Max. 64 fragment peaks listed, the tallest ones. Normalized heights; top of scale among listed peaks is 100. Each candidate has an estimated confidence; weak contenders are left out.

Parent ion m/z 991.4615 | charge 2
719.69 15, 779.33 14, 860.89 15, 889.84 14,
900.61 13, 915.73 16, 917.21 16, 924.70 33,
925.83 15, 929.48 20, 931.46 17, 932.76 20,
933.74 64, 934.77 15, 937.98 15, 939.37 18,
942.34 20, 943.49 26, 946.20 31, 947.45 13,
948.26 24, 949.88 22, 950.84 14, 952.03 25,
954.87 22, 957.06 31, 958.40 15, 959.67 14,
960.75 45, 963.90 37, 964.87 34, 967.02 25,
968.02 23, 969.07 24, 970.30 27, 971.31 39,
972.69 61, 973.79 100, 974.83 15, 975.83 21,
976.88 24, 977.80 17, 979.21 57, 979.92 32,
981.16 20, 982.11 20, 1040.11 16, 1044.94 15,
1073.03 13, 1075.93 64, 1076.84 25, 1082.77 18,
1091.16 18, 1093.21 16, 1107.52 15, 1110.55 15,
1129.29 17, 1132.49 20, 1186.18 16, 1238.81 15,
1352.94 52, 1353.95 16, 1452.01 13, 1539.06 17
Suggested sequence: ATDGVSVNYN[Deamidated]GALVDDSQR (0.50)
Observed mass: 1980.908 Da
Interpreted peaks:
* 719.69 = y6
* 960.75 = y9
* 1075.93 = y10
* 1076.84 = y10 isotope
* 1238.81 = y11
* 1352.94 = y12
* 1353.95 = y12 isotope
* 1452.01 = y13
* 1539.06 = y14

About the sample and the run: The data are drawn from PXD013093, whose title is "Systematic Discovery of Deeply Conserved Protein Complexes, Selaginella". Organism of origin: Selaginella moellendorffii. Native extract in Tris/NaCl/NP40 buffer; SEC or triple-column ion exchange (PolyWax, PolyWax, PolyCAT) HPLC fractionation; SP3 or ultrafiltration buffer exchange, reduction/alkylation, trypsin digest, C18 desalting; 75 min data-dependent LC-MS/MS on Orbitrap Fusion/Lumos. Sample conditions: run type: fraction series; material: green tissue; extract: native protein extract, size exclusion chromatography; fraction: SEC fraction 23. Proteins were cut into peptides with trypsin. Acquired on Orbitrap Fusion Lumos. MS2 resolution: low (0.5 m/z tolerance).